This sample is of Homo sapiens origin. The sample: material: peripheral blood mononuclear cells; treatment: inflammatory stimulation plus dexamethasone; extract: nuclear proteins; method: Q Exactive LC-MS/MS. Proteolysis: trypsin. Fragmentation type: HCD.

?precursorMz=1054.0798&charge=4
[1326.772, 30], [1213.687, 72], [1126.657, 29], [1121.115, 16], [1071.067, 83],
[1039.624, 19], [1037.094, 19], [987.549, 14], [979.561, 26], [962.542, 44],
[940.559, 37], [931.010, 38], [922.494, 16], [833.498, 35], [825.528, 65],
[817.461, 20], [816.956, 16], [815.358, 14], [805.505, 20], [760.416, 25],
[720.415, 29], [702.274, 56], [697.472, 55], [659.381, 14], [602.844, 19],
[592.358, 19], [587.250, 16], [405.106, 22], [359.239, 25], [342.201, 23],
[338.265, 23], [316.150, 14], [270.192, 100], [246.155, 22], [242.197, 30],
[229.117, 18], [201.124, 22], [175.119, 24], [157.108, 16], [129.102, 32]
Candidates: {"RLPPQQIEKNLSDLIDLVPSLC(+57.02)EDLLSSVDQPLKIAR": 0.99}
Formula: C185H314N50O59S | Precursor error: +1.7 ppm | Explained intensity: 90% | Protein match: F-actin-capping protein subunit beta (CAPZB, P47756) | Position in protein: 15-51 | Taxon: Homo sapiens | Neutral mass: 4212.290 Da
Ion assignments: b2 at 270.192, y19(2+) at 1071.067, y11 at 1213.687, y7 at 825.528, internal PSLC(+57.02)ED at 702.274, y6 at 697.472, b8 at 962.542, b16(2+) at 931.010, y8 at 940.559, b7 at 833.498, y12 at 1326.772, a2 at 242.197, y10 at 1126.657, b6 at 720.415, b13(2+) at 760.416, y3 at 359.239, y1 at 175.119, internal DLI at 342.201, y2 at 246.155, internal LS at 201.124, internal C(+57.02)ED at 405.106, b14(2+) iso1 at 817.461, a7 at 805.505, b10(2+) at 602.844, b18(2+) at 1037.094, y9 at 1039.624, b5 at 592.358, internal DL at 229.117, y1-18 at 157.108, internal PSLC(+57.02)E at 587.250, b14(2+) at 816.956, internal LSD at 316.150, b17(2+) at 987.549, b11(2+) at 659.381